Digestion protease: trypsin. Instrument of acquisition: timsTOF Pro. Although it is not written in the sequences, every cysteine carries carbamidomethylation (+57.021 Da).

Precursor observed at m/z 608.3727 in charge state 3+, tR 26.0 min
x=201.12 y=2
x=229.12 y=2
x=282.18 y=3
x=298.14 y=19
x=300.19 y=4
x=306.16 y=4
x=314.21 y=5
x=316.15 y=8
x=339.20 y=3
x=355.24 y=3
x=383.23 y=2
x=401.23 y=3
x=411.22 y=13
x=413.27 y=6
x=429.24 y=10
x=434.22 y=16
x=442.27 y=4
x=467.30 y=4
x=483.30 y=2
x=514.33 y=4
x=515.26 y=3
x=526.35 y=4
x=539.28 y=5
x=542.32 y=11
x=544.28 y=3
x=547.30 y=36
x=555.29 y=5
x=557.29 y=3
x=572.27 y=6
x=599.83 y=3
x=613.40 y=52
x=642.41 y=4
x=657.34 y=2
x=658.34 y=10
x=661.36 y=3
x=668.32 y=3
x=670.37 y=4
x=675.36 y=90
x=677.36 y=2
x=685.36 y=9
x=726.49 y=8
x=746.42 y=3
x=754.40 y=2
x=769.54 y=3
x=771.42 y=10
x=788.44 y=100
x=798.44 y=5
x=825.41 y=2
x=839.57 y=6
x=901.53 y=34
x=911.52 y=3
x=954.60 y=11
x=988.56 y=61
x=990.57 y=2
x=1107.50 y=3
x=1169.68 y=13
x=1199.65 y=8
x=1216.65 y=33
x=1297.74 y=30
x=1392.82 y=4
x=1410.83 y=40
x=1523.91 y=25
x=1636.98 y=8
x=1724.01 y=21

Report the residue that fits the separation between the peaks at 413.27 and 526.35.
The match is leucine or isoleucine (L/I): gap 113.08, residue mass 113.08.

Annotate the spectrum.
613.40: y5
726.49: y6 +I
839.57: y7 +L
954.60: y8 +D
1169.68: y10 +SQ
1297.74: y12 +GA
1410.83: y13 +I
1523.91: y14 +L
1636.98: y15 +I
1724.01: y16 +S
300.19: b3 +VSI
413.27: b4 +L
526.35: b5 +I
355.24: y6-17(2+)
1392.82: y13-18
282.18: b3-18
314.21: internal SIL
339.20: internal IPQ
467.30: internal PQLK

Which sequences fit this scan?
VSILIGASQDLIPQLKK
Est. probability: 0.99
Other candidates: none
Looks chimeric with: DLSLLQIQMR (2+), giving b2 229.12, y2 306.16, b3 316.15, y3 434.22, b5 542.32, y4 547.30, b6 670.37, y5 675.36, y6 788.44, y7 901.53, b8 911.52, y8 988.56